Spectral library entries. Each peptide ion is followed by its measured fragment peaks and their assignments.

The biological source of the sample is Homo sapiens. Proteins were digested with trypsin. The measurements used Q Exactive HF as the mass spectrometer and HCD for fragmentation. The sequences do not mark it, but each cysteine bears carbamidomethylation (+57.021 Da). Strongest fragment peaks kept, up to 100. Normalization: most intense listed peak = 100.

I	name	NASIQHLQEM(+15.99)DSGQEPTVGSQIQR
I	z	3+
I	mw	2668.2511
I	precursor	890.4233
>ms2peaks
pk 120.081 5
pk 129.102 3
pk 136.062 5
pk 136.076 4
pk 141.066 2
pk 145.061 2 = int. SG
pk 152.056 9
pk 158.092 15 = a(2)+
pk 167.055 3
pk 171.113 6 = int. PT-CO
pk 173.129 6 = int. SI-CO
pk 175.119 12 = y(1)+
pk 181.097 7 = int. PT-H2O
pk 183.113 3 = int. SI-H2O
pk 186.087 19 = b(2)+
pk 186.124 2
pk 199.108 10 = int. PT
pk 201.123 3 = int. SI
pk 203.066 3 = int. DS
pk 217.097 4
pk 228.198 4
pk 228.213 3
pk 230.113 2 = int. QE-CO
pk 241.083 3
pk 255.109 8 = b(3)-H2O+
pk 258.109 6 = int. QE
pk 263.070 2 = int. M(+15.99)D
pk 273.119 7 = b(3)+
pk 280.165 3
pk 298.104 2
pk 303.177 8 = y(2)+
pk 304.129 2
pk 315.131 3 = int. GQE
pk 319.173 2
pk 359.028 4
pk 366.151 2
pk 368.195 3 = b(4)-H2O+
pk 402.163 4 = int. SGQE
pk 416.263 4 = y(3)+
pk 461.136 2
pk 484.271 4 = y(9)-H2O++
pk 493.275 20 = y(9)++
pk 503.259 3
pk 535.183 3
pk 544.319 3 = y(4)+
pk 631.352 7 = y(5)+
pk 637.308 3
pk 642.285 2 = b(11)++
pk 642.790 3 = b(11)++ isotope
pk 651.324 6 = b(6)+
pk 671.352 2 = y(6)-NH3+
pk 676.319 3
pk 676.808 4
pk 677.301 4
pk 681.296 3
pk 684.299 6
pk 688.298 3
pk 688.373 52 = y(6)+
pk 688.791 2
pk 690.251 2
pk 696.282 3
pk 709.281 2
pk 723.824 2
pk 764.403 10 = b(7)+
pk 766.368 3
pk 778.342 4 = b(14)++
pk 784.420 3
pk 787.441 16 = y(7)+
pk 792.268 2
pk 833.382 7
pk 834.359 3 = b(15)-NH3++
pk 842.870 2 = b(15)++
pk 844.374 3
pk 855.441 4
pk 874.443 2
pk 887.492 2
pk 888.490 12 = y(8)+
pk 892.469 21 = b(8)+
pk 967.533 4 = y(9)-H2O+
pk 968.531 5
pk 985.542 100 = y(9)+
pk 999.470 4
pk 1021.504 10 = b(9)+
pk 1096.572 4 = y(10)-H2O+
pk 1113.514 3
pk 1114.585 14 = y(10)+
pk 1168.542 5 = b(10)+
pk 1170.525 2
pk 1227.545 3
pk 1283.576 7 = b(11)+
pk 1299.664 4 = y(12)+
pk 1329.641 5
pk 1352.592 3 = b(12)-H2O+
pk 1353.587 8
pk 1370.604 5 = b(12)+
pk 1427.630 5 = b(13)+
pk 1555.664 2
pk 1620.722 3 = b(15)-CH4SO+
pk 1684.719 5 = b(15)+
pk 1686.708 3
//
Confidence: secure